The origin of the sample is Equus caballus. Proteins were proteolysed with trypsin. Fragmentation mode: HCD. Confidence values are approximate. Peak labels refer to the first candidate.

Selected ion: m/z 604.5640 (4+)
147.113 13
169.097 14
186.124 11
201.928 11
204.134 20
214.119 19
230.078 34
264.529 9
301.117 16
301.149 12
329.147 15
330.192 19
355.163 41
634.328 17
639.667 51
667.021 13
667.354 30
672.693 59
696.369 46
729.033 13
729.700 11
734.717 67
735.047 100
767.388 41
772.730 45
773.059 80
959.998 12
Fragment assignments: 147.113 = y1 +K; 204.134 = y2 +G; 639.667 = y17+++; 672.693 = y18+++ +V; 696.369 = y19+++ +A; 734.717 = y20+++ +D; 772.730 = y21+++ +N; 214.119 = b2 +VN; 329.147 = b3 +D; 186.124 = a2; 301.149 = a3; 230.078 = internal ND; 301.117 = internal NDA; 735.047 = y20+++ iso1; 773.059 = y21+++ iso1
Interpretation: VNDAVTNDRVQTTRPSKQSNGK (fairly high, 90%)
Modifications: none
Intensity explained: 72%
Bond coverage: 7 of 21
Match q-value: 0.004
Measured neutral mass: 2414.227 Da
Order taken from the database: T6-N20